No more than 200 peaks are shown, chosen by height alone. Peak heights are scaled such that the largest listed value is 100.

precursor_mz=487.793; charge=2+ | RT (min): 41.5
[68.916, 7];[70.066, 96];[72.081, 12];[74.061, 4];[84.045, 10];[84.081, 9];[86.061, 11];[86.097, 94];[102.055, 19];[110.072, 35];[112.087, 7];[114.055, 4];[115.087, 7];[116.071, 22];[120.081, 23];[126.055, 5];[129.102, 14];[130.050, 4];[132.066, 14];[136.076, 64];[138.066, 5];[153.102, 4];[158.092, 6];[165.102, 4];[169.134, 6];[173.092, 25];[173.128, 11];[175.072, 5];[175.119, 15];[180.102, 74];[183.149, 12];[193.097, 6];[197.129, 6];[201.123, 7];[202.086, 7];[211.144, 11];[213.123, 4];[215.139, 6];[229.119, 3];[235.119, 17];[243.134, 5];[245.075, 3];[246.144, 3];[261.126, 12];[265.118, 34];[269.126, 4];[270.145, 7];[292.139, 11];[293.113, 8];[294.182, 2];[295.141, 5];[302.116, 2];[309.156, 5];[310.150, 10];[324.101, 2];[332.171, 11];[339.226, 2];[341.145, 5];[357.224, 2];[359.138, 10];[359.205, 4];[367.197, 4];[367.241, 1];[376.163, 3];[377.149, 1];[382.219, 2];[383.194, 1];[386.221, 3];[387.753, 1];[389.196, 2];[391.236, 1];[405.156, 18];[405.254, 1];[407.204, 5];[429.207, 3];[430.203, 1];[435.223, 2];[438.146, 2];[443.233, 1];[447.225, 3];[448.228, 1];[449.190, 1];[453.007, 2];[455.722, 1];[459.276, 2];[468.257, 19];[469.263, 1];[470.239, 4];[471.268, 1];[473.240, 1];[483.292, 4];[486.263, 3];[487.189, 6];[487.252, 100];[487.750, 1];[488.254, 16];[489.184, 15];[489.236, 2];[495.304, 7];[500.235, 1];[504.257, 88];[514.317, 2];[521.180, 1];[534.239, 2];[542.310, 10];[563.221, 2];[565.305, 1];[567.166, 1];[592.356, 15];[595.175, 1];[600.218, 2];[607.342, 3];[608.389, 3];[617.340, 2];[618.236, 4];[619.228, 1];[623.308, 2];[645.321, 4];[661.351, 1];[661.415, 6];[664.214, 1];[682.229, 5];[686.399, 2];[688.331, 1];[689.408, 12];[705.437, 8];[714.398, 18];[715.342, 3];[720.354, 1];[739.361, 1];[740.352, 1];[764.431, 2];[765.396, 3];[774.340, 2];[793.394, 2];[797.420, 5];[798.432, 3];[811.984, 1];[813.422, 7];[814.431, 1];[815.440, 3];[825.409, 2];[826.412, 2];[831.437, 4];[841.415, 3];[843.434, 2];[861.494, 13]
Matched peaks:
y(2) +PG 173.09
y(3) +P 270.15
y(4) +P 367.20
y(8) 861.49
b(2) +IP 211.14
b(4) +QR 495.30
b(5) +L 608.39
b(6) +P 705.44
a(2) 183.15
int(PQR) 382.22
int(PQRLP) 592.36
int(PQRLPP) 689.41
immonium P 70.07
immonium Q-17 84.05
immonium L/I 86.10
immonium R-17 112.09
Sequence: IPQRLPPPG
Reliability: highly likely
Modifications: none | Formula: C45H75N13O11 | Calculated monoisotopic mass: 973.5709 Da | Matched intensity: 24% | Backbone bonds with an ion: 6 of 8 | Protein match: Enamelin (ENAM, Q9NRM1) | Position in protein: 176-184 | Protein's organism: Homo sapiens | Observed mass: 973.571 Da

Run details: Sample source (organism): Homo sapiens. Conditions of this sample: material: tooth enamel (archaeological remains). Digestion: none; peptides measured without protease treatment. Instrument for these spectra: Q Exactive.